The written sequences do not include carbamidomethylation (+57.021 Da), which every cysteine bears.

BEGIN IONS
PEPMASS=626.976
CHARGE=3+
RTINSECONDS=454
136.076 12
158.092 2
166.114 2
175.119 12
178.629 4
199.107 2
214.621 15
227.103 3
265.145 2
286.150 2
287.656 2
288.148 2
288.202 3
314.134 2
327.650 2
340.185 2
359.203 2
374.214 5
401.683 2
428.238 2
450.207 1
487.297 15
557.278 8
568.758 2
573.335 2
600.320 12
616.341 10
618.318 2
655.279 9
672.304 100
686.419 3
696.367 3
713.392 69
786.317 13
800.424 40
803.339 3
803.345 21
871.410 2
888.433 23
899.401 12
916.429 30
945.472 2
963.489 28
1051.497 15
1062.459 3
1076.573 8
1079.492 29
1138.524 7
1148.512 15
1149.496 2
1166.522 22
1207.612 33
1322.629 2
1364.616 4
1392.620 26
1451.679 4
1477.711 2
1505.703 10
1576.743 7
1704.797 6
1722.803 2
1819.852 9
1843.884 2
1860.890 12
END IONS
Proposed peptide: RRDEDMLYSPELAQR
Match confidence: high
Calculated monoisotopic mass: 1877.9054 Da
Explained intensity: 91%
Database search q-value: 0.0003
Precursor neutral mass: 1877.906 Da
Peaks accounted for: 136.076 [immonium Y], 158.092 [y(1)-NH3], 175.119 [y(1)], 199.107 [internal PE-CO], 214.621 [b(3)++], 227.103 [internal PE], 286.150 [y(2)-NH3], 314.134 [internal SPE], 327.650 [b(5)-H2O++], 340.185 [internal PEL], 374.214 [y(3)], 428.238 [b(3)], 450.207 [b(7)-NH3++], 487.297 [y(4)], 557.278 [b(4)], 616.341 [y(5)], 655.279 [b(5)-NH3], 672.304 [b(5)], 696.367 [y(6)-NH3], 713.392 [y(6)], 786.317 [b(6)-NH3], 800.424 [y(7)], 803.345 [b(6)], 888.433 [a(7)], 899.401 [b(7)-NH3], 916.429 [b(7)], 945.472 [y(8)-H2O], 963.489 [y(8)], 1051.497 [a(8)], 1062.459 [b(8)-NH3], 1076.573 [y(9)], 1079.492 [b(8)], 1138.524 [a(9)], 1148.512 [b(9)-H2O], 1149.496 [b(9)-NH3], 1166.522 [b(9)], 1207.612 [y(10)], 1322.629 [y(11)], 1364.616 [a(11)], 1392.620 [b(11)], 1451.679 [y(12)], 1477.711 [a(12)], 1505.703 [b(12)], 1576.743 [b(13)], 1704.797 [b(14)], 1722.803 [y(14)]

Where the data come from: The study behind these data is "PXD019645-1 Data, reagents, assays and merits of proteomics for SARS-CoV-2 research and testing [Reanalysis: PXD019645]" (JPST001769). For digestion, trypsin was used. The mass spectrometer used for acquisition was Orbitrap Fusion Lumos.